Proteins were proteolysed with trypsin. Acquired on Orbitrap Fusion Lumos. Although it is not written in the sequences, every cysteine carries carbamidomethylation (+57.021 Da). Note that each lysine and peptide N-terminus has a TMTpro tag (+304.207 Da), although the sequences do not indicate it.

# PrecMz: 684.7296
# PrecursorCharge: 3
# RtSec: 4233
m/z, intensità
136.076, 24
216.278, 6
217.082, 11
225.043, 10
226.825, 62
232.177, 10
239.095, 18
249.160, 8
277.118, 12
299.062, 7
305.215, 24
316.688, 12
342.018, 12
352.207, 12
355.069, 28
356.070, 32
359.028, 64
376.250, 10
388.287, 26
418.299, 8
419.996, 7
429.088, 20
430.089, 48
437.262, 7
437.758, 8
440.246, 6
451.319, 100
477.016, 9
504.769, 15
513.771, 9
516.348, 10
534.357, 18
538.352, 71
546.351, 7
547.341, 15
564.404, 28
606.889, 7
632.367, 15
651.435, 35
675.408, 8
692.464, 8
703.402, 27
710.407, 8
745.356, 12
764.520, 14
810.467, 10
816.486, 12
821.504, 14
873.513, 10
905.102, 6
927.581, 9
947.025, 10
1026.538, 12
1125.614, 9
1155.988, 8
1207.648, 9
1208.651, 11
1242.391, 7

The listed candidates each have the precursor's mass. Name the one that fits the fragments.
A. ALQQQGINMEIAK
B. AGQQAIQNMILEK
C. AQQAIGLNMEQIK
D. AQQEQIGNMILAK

Option C, AQQAIGLNMEQIK.

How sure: 99%
Peak identities: intact tag at 305.22, b1 at 376.25, y1 at 451.32, y2 at 564.40, b3 at 632.37, a4 at 675.41, y3 at 692.46, b4 at 703.40, b5 at 816.49, y4 at 821.50, b6 at 873.51